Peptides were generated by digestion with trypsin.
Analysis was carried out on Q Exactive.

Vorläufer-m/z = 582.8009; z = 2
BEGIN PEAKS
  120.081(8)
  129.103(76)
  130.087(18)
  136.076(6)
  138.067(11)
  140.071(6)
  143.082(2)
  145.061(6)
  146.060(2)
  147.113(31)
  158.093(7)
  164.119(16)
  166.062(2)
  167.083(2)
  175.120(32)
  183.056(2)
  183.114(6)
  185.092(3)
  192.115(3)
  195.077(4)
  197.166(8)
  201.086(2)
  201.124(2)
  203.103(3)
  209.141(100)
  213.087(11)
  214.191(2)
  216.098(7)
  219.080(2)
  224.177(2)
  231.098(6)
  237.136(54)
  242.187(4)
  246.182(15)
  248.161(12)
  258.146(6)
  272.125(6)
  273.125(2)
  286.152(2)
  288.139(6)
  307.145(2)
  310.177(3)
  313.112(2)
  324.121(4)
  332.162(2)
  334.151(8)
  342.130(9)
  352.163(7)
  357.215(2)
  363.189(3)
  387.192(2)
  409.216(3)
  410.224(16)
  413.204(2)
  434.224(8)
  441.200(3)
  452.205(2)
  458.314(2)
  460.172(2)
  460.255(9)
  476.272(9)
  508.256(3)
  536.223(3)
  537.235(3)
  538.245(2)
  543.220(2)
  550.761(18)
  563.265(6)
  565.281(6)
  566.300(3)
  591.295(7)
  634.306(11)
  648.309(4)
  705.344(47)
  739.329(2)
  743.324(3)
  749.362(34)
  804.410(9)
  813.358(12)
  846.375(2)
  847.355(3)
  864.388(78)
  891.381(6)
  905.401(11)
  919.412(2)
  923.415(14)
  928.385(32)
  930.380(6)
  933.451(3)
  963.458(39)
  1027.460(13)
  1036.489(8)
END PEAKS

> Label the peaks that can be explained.
129.10 y1-H2O | 130.09 y1-NH3 | 147.11 y1 | 214.19 a2 | 224.18 b2-H2O | 242.19 b2 | 246.18 y2 | 357.22 y3-H2O | 460.26 b3 | 476.27 y4 | 591.30 y5 | 705.34 y6 | 905.40 y7-H2O | 919.41 b7 | 923.42 y7 | 1036.49 y8

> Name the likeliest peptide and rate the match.
KIW(diox)NDTEVK (confidence 90%)